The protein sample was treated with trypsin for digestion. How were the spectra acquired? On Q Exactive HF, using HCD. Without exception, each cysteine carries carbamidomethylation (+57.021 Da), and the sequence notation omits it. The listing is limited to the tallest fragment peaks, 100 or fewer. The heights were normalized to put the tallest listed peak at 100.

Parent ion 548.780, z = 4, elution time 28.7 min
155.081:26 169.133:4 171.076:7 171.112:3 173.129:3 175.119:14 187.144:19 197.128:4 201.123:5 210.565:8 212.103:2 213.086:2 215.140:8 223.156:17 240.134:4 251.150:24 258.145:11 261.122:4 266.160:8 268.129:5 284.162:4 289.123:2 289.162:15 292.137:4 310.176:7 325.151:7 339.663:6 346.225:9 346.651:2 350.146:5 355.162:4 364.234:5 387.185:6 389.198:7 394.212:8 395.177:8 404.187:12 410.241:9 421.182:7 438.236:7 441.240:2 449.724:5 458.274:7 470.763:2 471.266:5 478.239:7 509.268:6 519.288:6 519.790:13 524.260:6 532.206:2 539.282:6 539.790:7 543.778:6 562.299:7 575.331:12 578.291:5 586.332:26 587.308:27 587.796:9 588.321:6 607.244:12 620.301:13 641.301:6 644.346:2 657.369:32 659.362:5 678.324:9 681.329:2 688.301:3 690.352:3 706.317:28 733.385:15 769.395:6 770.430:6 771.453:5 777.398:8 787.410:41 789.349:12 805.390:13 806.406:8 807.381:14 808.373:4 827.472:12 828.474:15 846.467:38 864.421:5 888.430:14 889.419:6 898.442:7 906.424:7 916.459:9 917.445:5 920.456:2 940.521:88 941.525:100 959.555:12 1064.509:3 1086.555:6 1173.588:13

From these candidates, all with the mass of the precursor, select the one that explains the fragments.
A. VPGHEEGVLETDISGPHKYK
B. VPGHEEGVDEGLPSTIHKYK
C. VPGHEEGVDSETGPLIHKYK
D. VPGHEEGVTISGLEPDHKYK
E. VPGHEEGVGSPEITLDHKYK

Choice D (VPGHEEGVTISGLEPDHKYK). For the b and y ions, the match counts are 7 for A, 6 for B, 6 for C, 15 for D and 7 for E.

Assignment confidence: near certain, 99%
Fragment matches: 310.176 = y2, 575.331 = y4, 690.352 = y5, 787.410 = y6, 394.212 = y6^2, 916.459 = y7, 1086.555 = y9, 543.778 = y9^2, 1173.588 = y10, 587.308 = y10^2, 197.128 = b2, 325.151 = b6^2, 706.317 = b7, 805.390 = b8, 906.424 = b9, 769.395 = y6-H2O, 898.442 = y7-H2O, 449.724 = y7-H2O^2, 578.291 = y10-H2O^2, 688.301 = b7-H2O, 888.430 = b9-H2O, 169.133 = a2, 678.324 = a7, 240.134 = internal GVT-H2O, 258.145 = internal GVT, 350.146 = internal PDH, 387.185 = internal EGVT, 421.182 = internal PGHE, 478.239 = internal PDHK, 607.244 = internal PGHEEG, 641.301 = internal PDHKY
Likely interfering peptide: HLLIGVSSDR (2+), giving 175.119 = y1, 251.150 = b2, 364.234 = b3, 620.301 = y6, 733.385 = y7, 846.467 = y8, 959.555 = y9